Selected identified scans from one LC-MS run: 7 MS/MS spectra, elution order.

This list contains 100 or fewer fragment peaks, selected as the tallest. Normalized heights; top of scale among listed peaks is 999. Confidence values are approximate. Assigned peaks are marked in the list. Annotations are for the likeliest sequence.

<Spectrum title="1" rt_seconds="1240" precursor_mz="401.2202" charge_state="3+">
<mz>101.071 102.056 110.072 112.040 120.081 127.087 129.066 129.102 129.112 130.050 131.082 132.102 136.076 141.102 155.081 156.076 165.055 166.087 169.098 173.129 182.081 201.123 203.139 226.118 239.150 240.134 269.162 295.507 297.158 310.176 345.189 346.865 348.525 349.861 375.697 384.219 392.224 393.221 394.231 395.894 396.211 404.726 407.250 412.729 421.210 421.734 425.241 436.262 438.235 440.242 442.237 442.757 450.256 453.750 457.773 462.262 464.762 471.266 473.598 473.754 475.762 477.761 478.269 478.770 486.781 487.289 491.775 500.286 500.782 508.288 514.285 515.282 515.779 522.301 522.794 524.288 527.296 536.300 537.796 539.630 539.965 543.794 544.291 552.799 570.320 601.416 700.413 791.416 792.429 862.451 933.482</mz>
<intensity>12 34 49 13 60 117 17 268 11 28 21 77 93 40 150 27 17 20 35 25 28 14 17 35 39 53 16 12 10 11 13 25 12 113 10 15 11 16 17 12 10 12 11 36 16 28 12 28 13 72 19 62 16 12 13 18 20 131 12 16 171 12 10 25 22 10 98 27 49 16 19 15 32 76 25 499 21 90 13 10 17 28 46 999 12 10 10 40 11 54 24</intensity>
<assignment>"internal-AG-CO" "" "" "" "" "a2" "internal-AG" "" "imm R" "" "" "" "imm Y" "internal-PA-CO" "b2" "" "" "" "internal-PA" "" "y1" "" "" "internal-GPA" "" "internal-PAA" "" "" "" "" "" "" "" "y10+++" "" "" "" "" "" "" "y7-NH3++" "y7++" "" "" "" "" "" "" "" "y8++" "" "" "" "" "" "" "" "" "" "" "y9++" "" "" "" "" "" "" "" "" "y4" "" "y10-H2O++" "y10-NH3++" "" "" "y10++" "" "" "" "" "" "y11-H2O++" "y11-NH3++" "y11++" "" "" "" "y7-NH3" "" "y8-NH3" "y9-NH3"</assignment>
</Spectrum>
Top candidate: PGPAAGSRARVY, probability 0.99
Share of listed intensity explained: 59%
Cleavages seen: 7 of 11
Organism: Homo sapiens

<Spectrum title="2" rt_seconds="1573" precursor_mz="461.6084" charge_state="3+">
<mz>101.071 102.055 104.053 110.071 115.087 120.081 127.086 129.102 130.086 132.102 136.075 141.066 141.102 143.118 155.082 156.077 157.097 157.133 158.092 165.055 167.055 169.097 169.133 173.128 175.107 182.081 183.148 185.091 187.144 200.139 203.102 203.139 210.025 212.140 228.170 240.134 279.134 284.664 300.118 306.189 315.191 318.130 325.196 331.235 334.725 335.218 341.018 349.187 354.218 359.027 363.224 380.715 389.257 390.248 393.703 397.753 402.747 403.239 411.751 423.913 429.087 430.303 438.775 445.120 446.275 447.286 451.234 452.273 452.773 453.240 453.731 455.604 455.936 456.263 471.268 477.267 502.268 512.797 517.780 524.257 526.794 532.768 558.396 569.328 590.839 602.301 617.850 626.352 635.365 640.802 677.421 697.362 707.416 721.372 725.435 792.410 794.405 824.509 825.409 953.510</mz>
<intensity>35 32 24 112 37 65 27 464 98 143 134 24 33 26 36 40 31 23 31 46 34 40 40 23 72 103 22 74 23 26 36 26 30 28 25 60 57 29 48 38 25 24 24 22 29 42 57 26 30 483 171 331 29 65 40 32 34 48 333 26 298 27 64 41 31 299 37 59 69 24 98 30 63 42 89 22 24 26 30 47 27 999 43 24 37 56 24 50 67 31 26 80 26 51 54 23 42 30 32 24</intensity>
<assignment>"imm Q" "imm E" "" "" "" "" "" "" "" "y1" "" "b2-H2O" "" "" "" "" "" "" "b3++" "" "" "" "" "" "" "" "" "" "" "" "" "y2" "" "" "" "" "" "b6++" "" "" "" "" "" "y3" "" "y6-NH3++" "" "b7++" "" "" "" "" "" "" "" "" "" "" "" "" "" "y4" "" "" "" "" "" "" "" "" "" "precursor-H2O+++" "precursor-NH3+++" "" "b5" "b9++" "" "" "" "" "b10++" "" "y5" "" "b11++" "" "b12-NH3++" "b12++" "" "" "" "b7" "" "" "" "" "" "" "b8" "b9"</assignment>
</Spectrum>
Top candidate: ASRVGPEQKVKAL, probability 0.90
Share of listed intensity explained: 13%
Cleavages seen: 9 of 12
Organism: Homo sapiens

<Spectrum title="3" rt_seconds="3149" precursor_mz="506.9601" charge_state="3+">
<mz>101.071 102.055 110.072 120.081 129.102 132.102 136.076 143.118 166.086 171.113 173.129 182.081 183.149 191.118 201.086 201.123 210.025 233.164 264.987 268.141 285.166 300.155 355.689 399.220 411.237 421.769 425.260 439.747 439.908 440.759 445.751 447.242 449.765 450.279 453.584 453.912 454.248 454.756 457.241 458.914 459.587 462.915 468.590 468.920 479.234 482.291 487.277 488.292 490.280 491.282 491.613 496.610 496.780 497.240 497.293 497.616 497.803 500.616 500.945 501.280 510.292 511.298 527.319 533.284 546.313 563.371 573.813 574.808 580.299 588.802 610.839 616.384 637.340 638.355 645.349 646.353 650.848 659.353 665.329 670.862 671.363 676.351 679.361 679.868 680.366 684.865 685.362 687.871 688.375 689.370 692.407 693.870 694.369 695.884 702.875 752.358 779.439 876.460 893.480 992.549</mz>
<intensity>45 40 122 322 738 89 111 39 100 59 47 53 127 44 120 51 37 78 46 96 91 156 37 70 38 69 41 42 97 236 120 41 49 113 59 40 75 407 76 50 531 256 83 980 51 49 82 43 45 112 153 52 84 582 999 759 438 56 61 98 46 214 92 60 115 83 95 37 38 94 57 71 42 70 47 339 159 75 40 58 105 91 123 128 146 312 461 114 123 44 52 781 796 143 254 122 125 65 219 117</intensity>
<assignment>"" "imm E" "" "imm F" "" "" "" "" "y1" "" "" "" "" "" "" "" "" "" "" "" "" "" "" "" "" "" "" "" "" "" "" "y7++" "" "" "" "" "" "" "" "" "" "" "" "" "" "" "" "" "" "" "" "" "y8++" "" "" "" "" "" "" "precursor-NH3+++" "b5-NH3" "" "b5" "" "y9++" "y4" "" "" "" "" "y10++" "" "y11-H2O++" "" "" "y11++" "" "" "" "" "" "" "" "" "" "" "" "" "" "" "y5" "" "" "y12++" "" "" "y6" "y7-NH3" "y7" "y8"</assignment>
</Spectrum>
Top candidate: KVAEVVNSEKRLF, probability 0.90
Share of listed intensity explained: 14%
Cleavages seen: 10 of 12
Organism: Homo sapiens

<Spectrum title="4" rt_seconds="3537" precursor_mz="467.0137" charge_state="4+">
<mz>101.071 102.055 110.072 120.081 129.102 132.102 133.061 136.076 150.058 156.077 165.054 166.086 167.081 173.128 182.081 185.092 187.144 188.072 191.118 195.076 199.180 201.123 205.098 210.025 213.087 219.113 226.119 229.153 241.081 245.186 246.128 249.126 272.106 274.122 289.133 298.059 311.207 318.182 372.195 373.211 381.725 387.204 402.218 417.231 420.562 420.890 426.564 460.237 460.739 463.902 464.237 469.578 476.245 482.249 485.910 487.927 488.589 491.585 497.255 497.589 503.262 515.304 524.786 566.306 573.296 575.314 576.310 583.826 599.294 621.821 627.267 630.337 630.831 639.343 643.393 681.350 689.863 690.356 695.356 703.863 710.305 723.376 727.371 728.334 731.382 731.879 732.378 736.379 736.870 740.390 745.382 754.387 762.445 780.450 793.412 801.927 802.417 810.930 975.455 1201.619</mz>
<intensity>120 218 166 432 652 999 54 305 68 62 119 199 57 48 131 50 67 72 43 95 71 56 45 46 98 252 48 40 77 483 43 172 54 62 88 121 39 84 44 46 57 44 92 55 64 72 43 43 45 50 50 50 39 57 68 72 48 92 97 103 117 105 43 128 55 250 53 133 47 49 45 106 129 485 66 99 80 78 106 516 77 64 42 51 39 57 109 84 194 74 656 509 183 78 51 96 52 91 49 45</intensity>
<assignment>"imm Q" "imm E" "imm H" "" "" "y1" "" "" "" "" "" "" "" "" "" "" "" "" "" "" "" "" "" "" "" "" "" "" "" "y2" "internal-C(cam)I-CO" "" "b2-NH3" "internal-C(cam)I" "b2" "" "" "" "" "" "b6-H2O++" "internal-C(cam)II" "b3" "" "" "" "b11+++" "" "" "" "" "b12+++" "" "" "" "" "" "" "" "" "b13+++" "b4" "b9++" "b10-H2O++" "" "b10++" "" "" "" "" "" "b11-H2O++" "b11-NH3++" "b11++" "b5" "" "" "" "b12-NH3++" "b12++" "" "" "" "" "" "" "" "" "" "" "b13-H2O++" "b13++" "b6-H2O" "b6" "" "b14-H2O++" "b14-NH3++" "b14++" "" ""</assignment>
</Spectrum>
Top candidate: KC(cam)IIKHPNGTQETILL, probability 0.99
Share of listed intensity explained: 50%
Cleavages seen: 12 of 15
Organism: Homo sapiens

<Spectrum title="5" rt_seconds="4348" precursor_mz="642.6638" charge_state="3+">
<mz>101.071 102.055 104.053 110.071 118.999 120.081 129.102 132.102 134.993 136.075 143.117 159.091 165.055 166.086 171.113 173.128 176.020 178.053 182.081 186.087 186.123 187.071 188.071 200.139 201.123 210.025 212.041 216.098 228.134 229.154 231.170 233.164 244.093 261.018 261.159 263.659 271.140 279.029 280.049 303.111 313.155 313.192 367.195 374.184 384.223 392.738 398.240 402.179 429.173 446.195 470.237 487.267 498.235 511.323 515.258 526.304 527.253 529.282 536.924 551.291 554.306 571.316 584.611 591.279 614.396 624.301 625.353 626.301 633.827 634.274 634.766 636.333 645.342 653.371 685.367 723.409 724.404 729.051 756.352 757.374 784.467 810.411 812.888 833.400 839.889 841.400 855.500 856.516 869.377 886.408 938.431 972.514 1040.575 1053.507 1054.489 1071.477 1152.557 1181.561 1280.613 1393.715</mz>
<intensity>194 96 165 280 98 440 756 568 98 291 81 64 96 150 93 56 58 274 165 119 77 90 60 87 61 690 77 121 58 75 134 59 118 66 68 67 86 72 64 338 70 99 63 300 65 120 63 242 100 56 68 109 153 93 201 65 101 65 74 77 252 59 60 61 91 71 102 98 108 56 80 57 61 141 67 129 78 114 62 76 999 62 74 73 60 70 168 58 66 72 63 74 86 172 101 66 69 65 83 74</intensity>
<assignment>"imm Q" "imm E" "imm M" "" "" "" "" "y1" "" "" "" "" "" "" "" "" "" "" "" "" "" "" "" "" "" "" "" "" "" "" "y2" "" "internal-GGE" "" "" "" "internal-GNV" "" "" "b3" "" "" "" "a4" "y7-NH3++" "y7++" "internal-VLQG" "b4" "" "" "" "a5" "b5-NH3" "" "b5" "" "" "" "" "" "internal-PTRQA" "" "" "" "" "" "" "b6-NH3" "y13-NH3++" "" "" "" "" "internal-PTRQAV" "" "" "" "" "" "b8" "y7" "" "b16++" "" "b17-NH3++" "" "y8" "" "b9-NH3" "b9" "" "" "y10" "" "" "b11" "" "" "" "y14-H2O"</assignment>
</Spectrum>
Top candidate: MGNVLQGGEGQAPTRQAVL, probability 0.99
Share of listed intensity explained: 40%
Cleavages seen: 10 of 18
Organism: Homo sapiens

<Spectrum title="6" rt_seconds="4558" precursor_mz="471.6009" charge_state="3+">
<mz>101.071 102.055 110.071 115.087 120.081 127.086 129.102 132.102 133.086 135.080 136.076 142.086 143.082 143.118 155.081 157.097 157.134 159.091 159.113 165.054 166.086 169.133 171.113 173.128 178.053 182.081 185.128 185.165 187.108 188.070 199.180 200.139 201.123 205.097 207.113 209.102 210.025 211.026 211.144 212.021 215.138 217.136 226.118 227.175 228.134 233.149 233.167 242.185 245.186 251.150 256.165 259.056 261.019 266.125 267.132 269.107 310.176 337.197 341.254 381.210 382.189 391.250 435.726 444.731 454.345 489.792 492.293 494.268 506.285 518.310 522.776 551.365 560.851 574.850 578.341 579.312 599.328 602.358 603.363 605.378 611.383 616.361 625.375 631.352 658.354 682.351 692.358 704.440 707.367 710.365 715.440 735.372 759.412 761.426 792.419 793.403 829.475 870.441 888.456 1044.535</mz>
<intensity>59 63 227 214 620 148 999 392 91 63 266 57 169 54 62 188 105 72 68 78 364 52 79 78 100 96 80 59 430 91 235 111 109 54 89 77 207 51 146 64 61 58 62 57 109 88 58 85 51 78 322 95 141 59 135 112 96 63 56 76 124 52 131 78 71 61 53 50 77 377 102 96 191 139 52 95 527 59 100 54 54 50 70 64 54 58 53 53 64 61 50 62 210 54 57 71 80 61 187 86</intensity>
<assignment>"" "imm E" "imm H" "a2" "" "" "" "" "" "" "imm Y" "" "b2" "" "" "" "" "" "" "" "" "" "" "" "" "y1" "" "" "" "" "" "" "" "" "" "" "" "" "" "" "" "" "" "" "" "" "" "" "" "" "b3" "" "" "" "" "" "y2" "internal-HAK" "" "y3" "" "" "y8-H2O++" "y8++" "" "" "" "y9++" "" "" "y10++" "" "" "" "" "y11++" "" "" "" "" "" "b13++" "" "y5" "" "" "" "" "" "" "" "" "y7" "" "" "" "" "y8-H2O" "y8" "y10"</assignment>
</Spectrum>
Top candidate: AALLGVEGAIHAKY, probability 0.99
Share of listed intensity explained: 22%
Cleavages seen: 10 of 13
Organism: Homo sapiens

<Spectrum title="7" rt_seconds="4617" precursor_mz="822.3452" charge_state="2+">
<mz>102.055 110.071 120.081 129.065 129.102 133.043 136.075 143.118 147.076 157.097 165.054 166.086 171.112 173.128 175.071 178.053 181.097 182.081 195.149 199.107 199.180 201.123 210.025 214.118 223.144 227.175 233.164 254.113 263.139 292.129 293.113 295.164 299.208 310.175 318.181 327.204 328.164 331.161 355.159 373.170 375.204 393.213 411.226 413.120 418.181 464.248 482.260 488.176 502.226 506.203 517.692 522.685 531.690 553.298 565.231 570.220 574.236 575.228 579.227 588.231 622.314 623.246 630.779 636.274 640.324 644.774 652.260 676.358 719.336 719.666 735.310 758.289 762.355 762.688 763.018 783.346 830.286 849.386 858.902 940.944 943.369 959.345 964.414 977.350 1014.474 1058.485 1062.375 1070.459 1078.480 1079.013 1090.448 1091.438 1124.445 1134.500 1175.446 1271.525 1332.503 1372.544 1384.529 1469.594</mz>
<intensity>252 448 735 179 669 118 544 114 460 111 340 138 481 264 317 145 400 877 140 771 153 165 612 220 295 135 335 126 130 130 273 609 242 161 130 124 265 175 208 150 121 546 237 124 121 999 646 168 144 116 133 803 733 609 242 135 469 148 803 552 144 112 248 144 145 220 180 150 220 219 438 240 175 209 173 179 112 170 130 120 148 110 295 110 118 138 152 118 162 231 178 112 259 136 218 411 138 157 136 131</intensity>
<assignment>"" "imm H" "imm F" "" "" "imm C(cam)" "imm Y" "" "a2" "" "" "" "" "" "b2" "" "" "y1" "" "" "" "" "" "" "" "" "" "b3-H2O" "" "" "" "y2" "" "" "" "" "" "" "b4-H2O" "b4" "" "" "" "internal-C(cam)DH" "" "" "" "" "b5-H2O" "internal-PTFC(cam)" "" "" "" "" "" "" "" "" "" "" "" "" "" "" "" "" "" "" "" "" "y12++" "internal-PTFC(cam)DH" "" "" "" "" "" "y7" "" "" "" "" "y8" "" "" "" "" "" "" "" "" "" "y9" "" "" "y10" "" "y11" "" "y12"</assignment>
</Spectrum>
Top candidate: SSPTFC(cam)DHC(cam)GSLLY, probability 0.99
Share of listed intensity explained: 26%
Cleavages seen: 8 of 13

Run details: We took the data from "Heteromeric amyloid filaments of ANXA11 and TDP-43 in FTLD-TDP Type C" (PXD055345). Organism(s): Homo sapiens. The sample: material: prefrontal cortex, sarkosyl-insoluble filament extract; clinical group: FTLD-TDP type C; extract: sarkosyl-insoluble, chymotrypsin digest; fraction: 4. The protease here was chymotrypsin. Run on Q Exactive Plus, fragmented with HCD.